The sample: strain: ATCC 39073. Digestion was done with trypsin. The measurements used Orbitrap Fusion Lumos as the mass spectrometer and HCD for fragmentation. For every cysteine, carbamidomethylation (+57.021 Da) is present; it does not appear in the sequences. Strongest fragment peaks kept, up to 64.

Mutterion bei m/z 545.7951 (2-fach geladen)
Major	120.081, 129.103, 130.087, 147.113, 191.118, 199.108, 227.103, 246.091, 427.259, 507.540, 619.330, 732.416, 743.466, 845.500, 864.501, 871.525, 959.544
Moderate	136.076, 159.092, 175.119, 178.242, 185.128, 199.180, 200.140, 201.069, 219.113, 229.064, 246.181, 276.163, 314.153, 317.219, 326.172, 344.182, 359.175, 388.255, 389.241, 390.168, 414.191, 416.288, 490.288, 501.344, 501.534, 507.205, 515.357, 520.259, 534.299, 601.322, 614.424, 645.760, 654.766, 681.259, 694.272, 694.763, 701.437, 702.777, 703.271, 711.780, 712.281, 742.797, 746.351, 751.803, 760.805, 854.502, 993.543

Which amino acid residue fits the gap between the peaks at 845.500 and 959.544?
A difference of 114.044 is observed; it matches asparagine (N), residue mass 114.043.

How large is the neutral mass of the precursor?
(m/z − 1.00728) × 2 = 1089.576 Da.

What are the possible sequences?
{"MNIIETLEK": "99%"}

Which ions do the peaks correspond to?
y1-H2O = 129.103 | y1-NH3 = 130.087 | y1 = 147.113 | b2-NH3 = 229.064 | b2 = 246.091 | int IET-H2O = 326.172 | int IET = 344.182 | b3 = 359.175 | y3 = 389.241 | y4 = 490.288 | y5-H2O = 601.322 | y5 = 619.330 | y6 = 732.416 | y7 = 845.500 | y8 = 959.544
Probable second peptide in the scan: AFQEILAAVK (2+), giving b2 = 219.113 | y2 = 246.181 | y3 = 317.219 | y4 = 388.255 | y5 = 501.344 | y6 = 614.424 | y7 = 743.466 | y8 = 871.525